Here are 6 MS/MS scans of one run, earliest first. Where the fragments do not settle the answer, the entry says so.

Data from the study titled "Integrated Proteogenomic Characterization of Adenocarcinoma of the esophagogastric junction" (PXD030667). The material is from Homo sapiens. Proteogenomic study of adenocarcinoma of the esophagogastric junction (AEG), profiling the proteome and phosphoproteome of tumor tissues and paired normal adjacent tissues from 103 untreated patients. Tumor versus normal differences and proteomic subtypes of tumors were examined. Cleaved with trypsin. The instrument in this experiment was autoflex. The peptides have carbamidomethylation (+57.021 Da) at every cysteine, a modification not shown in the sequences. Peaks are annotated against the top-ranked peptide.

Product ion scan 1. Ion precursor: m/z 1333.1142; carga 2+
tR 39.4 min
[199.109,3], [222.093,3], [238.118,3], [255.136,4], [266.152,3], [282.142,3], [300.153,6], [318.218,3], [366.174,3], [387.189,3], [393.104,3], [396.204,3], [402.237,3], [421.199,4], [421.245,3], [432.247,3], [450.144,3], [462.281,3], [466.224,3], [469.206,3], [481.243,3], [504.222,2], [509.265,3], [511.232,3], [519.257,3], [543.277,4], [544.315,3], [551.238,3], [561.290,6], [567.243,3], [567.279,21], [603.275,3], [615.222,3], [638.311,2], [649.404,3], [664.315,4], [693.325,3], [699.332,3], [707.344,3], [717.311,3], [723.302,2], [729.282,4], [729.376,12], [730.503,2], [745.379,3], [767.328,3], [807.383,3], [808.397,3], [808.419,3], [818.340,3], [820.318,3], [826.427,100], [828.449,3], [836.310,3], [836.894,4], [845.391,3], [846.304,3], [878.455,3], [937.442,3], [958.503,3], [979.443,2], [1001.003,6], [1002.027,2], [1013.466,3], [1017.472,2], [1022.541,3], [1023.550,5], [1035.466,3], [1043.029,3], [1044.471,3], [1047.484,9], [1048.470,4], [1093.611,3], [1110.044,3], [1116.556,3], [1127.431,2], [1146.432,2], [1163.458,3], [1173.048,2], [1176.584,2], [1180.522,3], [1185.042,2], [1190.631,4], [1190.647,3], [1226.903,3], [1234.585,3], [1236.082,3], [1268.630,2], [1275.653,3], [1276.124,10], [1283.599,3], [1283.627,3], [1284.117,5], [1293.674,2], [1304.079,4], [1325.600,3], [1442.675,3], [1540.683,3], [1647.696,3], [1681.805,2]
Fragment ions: 199.11 [b2]; 266.15 [int PAP]; 282.14 [b3-H2O]; 300.15 [b3]; 432.25 [y4]; 466.22 [b5-H2O]; 481.24 [int PNTPA]; 543.28 [y5-H2O]; 561.29 [y5]; 567.24 [int PPAEDG]; 567.28 [b6-H3PO4]; 729.38 [y7]; 808.42 [y8-H2O]; 826.43 [y8]; 937.44 [b10-H3PO4]; 1001.00 [y20 2+]; 1022.54 [y10]; 1146.43 [b11-NH3]; 1163.46 [b11]; 1190.65 [y12]; 1284.12 [parent-H3PO4 2+]
Likeliest peptide: TPTPST[Phospho]PGDTQPNTPAPVPPAEDGIK, low, 55% / TPTPS[Phospho]TPGDTQPNTPAPVPPAEDGIK, very low, 25%

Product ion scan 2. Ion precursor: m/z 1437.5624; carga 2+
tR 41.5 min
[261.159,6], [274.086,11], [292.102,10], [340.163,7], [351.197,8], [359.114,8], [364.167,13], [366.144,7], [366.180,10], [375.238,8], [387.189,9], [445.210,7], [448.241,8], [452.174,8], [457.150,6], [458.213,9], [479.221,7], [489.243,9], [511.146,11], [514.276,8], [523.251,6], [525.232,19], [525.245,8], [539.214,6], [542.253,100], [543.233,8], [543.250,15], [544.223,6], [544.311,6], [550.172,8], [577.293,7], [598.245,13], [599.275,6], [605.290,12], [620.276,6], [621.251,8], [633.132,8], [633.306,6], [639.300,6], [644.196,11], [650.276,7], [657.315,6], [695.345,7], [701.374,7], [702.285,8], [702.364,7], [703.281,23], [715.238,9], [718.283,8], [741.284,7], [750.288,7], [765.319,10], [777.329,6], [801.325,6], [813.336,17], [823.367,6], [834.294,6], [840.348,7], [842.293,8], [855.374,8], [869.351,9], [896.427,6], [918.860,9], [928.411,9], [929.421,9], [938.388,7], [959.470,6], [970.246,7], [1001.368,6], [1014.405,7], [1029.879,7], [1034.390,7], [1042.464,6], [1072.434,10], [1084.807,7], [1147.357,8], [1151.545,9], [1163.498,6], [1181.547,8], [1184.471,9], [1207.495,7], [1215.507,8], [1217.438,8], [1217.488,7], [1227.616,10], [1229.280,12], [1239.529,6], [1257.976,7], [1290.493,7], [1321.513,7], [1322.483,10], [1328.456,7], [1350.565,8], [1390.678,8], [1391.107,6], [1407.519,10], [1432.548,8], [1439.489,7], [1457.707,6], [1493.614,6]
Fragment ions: 445.21 [y5]; 525.23 [b6-H2O]; 542.25 [y6]; 543.23 [b6]; 702.29 [y7]; 1239.53 [b14-NH3]
Likeliest peptide: DGAELGEAGGSTPNTVT[Phospho]MEM[Oxidation]QCPPGNAS, very low, 20% / DGAELGEAGGSTPNT[Phospho]VTMEM[Oxidation]QCPPGNAS, very low, 15% / DGAELGEAGGST[Phospho]PNTVTMEM[Oxidation]QCPPGNAS, very low, 15%

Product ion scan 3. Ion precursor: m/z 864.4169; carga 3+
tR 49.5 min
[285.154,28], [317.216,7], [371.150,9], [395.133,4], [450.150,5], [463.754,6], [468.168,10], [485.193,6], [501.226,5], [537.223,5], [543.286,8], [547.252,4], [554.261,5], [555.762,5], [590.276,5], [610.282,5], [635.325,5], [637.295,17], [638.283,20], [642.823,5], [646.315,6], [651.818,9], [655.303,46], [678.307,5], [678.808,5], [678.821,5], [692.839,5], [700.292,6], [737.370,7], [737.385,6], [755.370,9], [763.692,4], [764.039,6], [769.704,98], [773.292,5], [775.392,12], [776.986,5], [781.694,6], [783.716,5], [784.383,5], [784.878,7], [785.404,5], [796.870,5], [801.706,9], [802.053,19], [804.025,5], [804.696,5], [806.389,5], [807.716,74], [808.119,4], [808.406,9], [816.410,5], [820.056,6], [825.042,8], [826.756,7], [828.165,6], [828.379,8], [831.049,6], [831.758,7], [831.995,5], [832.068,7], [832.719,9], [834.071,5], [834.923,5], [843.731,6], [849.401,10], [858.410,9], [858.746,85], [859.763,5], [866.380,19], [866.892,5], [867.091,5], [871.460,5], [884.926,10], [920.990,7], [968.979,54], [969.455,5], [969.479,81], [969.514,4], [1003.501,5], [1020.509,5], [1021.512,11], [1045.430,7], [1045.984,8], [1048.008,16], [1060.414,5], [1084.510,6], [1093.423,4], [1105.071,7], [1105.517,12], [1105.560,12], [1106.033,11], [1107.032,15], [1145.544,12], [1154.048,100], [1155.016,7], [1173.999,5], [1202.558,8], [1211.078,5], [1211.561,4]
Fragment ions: 285.15 [b3]; 463.75 [y9 2+]; 537.22 [b6-NH3]; 543.29 [y5]; 547.25 [y10 2+]; 554.26 [b6]; 637.30 [b7-H2O]; 638.28 [b7-NH3]; 655.30 [b7]; 769.70 [y23 3+]; 784.88 [y15 2+]; 807.72 [y24 3+]; 828.38 [y16 2+]; 831.76 [parent-H3PO4 3+]; 858.41 [parent-H2O 3+]; 858.75 [parent-NH3 3+]; 871.46 [y18-H3PO4 2+]; 884.93 [y17 2+]; 968.98 [y19 2+]; 969.48 [y19 2+ M+1]; 1048.01 [y21 2+]; 1105.07 [y23-H3PO4 2+]; 1105.52 [y22 2+]; 1145.54 [y23-NH3 2+]; 1154.05 [y23 2+]; 1202.56 [y24-NH3 2+]; 1211.08 [y24 2+]
Likeliest peptide: GLNPDGTPALSTLGGFS[Phospho]PASKPSSPR, fairly high, 90% / GLNPDGTPALSTLGGFSPAS[Phospho]KPSSPR, very low, 5%

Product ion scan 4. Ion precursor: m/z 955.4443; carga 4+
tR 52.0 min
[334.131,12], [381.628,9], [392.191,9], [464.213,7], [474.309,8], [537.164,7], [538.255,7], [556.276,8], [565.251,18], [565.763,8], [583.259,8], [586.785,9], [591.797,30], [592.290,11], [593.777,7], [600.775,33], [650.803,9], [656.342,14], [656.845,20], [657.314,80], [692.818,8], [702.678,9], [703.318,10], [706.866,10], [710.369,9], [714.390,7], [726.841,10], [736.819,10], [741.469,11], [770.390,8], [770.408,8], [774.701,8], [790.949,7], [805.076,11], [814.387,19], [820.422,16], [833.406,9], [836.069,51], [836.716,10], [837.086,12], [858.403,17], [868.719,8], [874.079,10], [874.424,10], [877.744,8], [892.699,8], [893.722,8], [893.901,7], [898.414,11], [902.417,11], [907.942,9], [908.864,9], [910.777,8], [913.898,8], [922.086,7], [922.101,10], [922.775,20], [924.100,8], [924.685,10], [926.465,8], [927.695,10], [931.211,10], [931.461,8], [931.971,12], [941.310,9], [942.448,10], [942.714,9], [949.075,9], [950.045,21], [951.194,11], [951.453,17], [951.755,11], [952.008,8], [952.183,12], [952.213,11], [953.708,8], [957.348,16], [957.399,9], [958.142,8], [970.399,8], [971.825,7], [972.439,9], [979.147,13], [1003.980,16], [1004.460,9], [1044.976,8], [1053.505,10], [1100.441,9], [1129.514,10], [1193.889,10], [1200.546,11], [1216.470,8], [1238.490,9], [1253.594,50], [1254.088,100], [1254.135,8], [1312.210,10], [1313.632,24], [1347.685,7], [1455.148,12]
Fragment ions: 464.21 [y13 3+]; 565.25 [b9 2+]; 583.26 [y11 2+]; 600.78 [b10 2+]; 657.31 [b11 2+]; 702.68 [y20 3+]; 774.70 [y22 3+]; 836.07 [y24 3+]; 898.41 [b16-NH3 2+]; 907.94 [y17-H2O 2+]; 951.19 [parent-NH3 4+]; 951.45 [y18-H2O 2+]; 979.15 [y28 3+]; 1003.98 [y19 2+]; 1053.51 [y20 2+]; 1129.51 [b9]; 1200.55 [b10]; 1253.59 [y24 2+]; 1254.09 [y24 2+ M+1]; 1313.63 [b11]
Likeliest peptide: KHNLFEDNMALPSESVSSLTDLKPPTGSNQAS[Phospho]PAR, very low, 30% / KHNLFEDNMALPSESVSS[Phospho]LTDLKPPTGSNQASPAR, very low, 25% / KHNLFEDNMALPSESVS[Phospho]SLTDLKPPTGSNQASPAR, very low, 25%

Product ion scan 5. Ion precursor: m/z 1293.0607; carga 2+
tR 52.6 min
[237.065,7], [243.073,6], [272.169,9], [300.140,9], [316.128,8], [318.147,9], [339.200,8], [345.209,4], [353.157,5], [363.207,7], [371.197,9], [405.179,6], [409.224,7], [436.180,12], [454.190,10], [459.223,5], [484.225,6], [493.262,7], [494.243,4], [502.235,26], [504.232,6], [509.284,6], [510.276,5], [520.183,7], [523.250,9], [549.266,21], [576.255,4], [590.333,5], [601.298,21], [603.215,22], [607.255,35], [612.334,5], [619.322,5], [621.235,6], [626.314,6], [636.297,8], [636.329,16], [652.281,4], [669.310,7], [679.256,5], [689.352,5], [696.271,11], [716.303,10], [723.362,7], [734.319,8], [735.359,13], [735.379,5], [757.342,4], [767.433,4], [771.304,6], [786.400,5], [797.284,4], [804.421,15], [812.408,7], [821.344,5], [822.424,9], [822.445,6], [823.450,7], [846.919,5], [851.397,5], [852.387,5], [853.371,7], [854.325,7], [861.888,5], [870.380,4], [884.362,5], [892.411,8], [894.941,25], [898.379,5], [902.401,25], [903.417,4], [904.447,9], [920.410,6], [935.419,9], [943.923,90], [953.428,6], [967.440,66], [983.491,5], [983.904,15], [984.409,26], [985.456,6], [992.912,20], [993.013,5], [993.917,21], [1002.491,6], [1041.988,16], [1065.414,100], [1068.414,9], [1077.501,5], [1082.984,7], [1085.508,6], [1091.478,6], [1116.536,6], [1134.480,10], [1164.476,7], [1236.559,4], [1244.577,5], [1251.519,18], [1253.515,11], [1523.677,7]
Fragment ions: 272.17 [y2]; 300.14 [b3-H2O]; 318.15 [b3]; 405.18 [b4]; 484.23 [b5-H2O]; 502.24 [b5]; 509.28 [y5-H3PO4]; 601.30 [b6]; 607.26 [y5]; 669.31 [y6-H3PO4]; 852.39 [y16-NH3 2+]; 854.33 [y7]; 870.38 [y8-H3PO4]; 943.92 [y18-H3PO4 2+]; 967.44 [y9-H3PO4]; 983.90 [y18-H2O 2+]; 984.41 [y18-NH3 2+]; 992.91 [y18 2+]; 1041.99 [y20-H3PO4 2+]; 1065.41 [y9]; 1085.51 [y21-H3PO4 2+]; 1134.48 [y21 2+]; 1164.48 [y10]; 1251.52 [y11]
Likeliest peptide: SMVSPVPS[Phospho]PTGTISVPNSCPAS[Phospho]PR, low, 60% / SMVSPVPSPTGT[Phospho]ISVPNSCPAS[Phospho]PR, very low, 25% / SMVSPVPSPT[Phospho]GTISVPNSCPAS[Phospho]PR, very low, 10%

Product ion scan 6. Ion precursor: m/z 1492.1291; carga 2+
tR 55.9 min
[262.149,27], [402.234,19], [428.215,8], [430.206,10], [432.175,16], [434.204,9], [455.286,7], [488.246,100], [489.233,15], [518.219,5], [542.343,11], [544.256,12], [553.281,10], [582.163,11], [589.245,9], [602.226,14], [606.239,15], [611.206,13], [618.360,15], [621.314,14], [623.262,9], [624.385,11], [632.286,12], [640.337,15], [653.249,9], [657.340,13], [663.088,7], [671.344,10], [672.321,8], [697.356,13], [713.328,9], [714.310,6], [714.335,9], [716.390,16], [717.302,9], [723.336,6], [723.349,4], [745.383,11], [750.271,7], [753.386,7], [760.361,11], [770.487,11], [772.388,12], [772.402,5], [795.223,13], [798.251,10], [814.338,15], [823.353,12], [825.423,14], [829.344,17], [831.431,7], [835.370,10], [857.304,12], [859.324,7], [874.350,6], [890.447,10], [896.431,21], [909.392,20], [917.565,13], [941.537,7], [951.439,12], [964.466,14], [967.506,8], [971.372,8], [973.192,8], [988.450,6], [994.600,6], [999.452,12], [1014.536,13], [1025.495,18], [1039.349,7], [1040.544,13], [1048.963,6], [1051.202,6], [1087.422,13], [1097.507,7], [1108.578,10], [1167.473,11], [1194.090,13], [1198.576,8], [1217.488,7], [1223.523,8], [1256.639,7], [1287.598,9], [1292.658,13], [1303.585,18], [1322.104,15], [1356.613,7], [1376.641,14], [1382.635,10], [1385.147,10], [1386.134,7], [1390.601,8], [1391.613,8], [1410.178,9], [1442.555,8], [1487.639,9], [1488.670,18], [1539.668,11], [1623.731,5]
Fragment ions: 262.15 [y2]; 455.29 [b4]; 488.25 [y4]; 657.34 [b6]; 697.36 [y6-H2O]; 772.39 [y7]; 988.45 [y9]; 1303.59 [y12]; 1390.60 [y13]; 1391.61 [y13 M+1]; 1487.64 [y14]
Likeliest peptide: LLDLSDSTS[Phospho]VAS[Phospho]FPSADETDGNLPESR, very low, 25% / LLDLSDS[Phospho]TSVAS[Phospho]FPSADETDGNLPESR, very low, 20% / LLDLSDST[Phospho]SVAS[Phospho]FPSADETDGNLPESR, very low, 10% / LLDLSDS[Phospho]TS[Phospho]VASFPSADETDGNLPESR, very low, 10%